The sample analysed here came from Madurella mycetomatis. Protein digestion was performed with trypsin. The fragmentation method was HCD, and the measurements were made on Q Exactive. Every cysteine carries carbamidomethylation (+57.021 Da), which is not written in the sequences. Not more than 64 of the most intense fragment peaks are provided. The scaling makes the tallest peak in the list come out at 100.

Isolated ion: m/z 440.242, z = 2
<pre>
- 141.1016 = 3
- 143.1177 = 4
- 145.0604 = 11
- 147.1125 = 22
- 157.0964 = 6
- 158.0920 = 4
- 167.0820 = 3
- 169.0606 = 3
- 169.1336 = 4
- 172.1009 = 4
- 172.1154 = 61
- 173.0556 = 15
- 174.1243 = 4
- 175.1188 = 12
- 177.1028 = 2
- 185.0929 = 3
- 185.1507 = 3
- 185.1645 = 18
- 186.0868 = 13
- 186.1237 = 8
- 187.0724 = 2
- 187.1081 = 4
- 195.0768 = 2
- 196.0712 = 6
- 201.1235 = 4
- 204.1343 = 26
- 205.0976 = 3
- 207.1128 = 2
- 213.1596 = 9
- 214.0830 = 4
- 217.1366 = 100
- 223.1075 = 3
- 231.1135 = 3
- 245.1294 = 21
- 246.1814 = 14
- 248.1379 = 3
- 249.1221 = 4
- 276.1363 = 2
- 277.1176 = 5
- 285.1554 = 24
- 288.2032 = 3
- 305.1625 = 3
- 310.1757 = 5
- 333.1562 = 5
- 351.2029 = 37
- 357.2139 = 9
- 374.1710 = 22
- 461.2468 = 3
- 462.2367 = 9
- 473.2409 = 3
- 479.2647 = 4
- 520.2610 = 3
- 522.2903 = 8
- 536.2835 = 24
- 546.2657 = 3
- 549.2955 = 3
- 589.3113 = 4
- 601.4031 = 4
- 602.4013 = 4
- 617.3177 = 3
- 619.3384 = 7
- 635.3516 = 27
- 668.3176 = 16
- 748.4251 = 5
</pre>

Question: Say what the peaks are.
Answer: y1 147.1125, internal VG 157.0964, internal GQ-28 158.0920, internal FG-28 177.1028, internal IV-28 185.1645, internal GQ 186.0868, y2-18 186.1237, y2-17 187.1081, y2 204.1343, internal FG 205.0976, internal IV 213.1596, a2 217.1366, b2 245.1294, internal QF-28 248.1379, internal QF 276.1363, internal VGQ 285.1554, internal GQF 333.1562, y3 351.2029, y4-17 462.2367, y4 479.2647, y5 536.2835, y6 635.3516

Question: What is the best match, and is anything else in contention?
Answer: {"MIVGQFGK": 0.99}

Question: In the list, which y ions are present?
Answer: y1, y2, y3, y4, y5 and y6.

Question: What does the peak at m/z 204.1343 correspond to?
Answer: The annotation at m/z 204.1343 is y2, which stands for the last 2 residues (GK), charge 1+.